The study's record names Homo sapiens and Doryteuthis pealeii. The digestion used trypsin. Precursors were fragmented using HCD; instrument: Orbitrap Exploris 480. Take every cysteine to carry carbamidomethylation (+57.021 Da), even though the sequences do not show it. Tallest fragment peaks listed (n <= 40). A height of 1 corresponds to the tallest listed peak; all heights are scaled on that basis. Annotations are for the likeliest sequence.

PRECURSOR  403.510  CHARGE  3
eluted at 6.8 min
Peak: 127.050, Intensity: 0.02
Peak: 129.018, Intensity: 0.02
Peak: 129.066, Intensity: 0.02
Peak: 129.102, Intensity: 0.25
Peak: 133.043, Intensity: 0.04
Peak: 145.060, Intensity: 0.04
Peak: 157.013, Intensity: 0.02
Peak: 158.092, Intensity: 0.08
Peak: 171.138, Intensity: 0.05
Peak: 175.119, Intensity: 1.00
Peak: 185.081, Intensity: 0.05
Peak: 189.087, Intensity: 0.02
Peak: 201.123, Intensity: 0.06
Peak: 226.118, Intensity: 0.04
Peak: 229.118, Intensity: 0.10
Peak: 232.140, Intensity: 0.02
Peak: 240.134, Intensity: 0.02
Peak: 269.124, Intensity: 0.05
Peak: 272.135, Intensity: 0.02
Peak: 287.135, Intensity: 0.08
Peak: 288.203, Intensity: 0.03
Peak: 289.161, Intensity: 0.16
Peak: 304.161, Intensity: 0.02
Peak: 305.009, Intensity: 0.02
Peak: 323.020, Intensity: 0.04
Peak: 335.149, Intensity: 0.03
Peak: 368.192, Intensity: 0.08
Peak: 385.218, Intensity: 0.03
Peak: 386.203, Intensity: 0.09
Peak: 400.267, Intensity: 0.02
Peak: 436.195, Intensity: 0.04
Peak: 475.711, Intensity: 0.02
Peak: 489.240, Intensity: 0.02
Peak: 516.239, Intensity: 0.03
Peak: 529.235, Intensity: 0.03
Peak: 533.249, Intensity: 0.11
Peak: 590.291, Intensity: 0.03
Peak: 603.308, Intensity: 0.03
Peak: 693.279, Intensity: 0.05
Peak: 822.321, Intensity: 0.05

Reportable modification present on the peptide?
No, nothing to report.

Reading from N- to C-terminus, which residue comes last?
Arginine (R)

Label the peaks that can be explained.
175.119: y1 +R
335.149: y2 +C
436.195: y3 +T
533.249: y4 +P
693.279: y5 +C
822.321: y6 +E
475.711: y7^2 +K
145.060: b2 +SG
516.239: b5 +NKE
158.092: y1-NH3
127.050: b2-H2O
133.043: Imm-C(cam)

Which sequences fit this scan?
SGNKECPTCR
Posterior probability: 99%

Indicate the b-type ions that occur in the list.
b2 and b5.

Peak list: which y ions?
y1, y2, y3, y4, y5, y6 and y7.

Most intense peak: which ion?
The ion y1 accounts for m/z 175.119: the last residue (R), charge 1+.